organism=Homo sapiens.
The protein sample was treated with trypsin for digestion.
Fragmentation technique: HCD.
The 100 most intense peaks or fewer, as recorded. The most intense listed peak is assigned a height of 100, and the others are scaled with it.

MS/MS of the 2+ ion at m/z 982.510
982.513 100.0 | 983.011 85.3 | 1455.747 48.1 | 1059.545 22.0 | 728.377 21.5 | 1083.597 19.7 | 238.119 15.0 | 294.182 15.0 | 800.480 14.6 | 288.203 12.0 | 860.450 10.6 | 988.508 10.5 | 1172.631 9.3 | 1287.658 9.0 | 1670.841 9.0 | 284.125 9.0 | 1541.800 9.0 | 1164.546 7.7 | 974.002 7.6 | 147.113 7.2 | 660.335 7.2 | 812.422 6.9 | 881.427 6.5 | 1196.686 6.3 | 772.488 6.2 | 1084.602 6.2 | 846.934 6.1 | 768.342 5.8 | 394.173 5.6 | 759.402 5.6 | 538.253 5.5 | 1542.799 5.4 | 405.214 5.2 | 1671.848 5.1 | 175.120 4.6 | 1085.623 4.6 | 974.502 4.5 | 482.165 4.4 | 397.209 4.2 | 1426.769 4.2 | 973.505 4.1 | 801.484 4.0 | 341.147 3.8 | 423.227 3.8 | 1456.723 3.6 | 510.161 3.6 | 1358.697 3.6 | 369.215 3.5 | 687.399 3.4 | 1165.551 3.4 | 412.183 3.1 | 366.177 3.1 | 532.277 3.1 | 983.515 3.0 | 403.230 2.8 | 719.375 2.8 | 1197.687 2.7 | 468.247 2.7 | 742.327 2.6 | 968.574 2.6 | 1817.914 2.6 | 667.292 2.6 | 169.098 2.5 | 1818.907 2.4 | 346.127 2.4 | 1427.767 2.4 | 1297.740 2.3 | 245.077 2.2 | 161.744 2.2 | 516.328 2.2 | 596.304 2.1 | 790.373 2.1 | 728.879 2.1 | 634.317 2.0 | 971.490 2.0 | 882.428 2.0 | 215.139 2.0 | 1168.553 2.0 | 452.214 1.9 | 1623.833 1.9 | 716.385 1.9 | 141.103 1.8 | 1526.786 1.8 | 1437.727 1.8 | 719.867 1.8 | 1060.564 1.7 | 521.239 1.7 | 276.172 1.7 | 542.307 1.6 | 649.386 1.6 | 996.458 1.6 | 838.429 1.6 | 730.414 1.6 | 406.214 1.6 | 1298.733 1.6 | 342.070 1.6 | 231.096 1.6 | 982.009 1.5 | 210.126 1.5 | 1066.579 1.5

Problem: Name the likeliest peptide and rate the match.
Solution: {"RLFVGNLPADITEDEFK": "secure"}

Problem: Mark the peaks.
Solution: 147.113 [y1]; 294.182 [y2]; 423.227 [y3]; 538.253 [y4]; 667.292 [y5]; 768.342 [y6]; 881.427 [y7]; 996.458 [y8]; 1164.546 [y10]; 516.328 [b4]; 687.399 [b6]; 800.480 [b7]; 968.574 [b9]; 1083.597 [b10]; 542.307 [b10(2+)]; 1196.686 [b11]; 1297.740 [b12]; 1426.769 [b13]; 1541.800 [b14]; 1670.841 [b15]; 1817.914 [b16]; 276.172 [y2-H2O]; 405.214 [y3-H2O]; 1066.579 [b10-NH3]; 772.488 [a7]; 973.505 [prec-H2O(2+)]; 974.002 [prec-NH3(2+)]; 982.513 [prec(2+)]; 284.125 [int(PAD)]; 346.127 [int(TED)]; 397.209 [int(LPAD)]; 406.214 [y3-H2O isotope]; 801.484 [b7 isotope]; 882.428 [y7 isotope]; 974.502 [prec-NH3(2+) isotope]; 983.011 [prec(2+) isotope]; 983.515 [prec(2+) 2nd isotope]; 1084.602 [b10 isotope]; 1165.551 [y10 isotope]; 1197.687 [b11 isotope]; 1298.733 [b12 isotope]; 1427.767 [b13 isotope]; 1542.799 [b14 isotope]; 1671.848 [b15 isotope]; 1818.907 [b16 isotope]

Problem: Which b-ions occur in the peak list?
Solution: b4, b6, b7, b9, b10, b11, b12, b13, b14, b15 and b16.

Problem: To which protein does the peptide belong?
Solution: Splicing factor, proline- and glutamine-rich (SFPQ, P23246), residues 298 to 314.

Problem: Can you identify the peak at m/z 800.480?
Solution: That peak, m/z 800.480, is b7: the first 7 residues (RLFVGNL), charge 1+.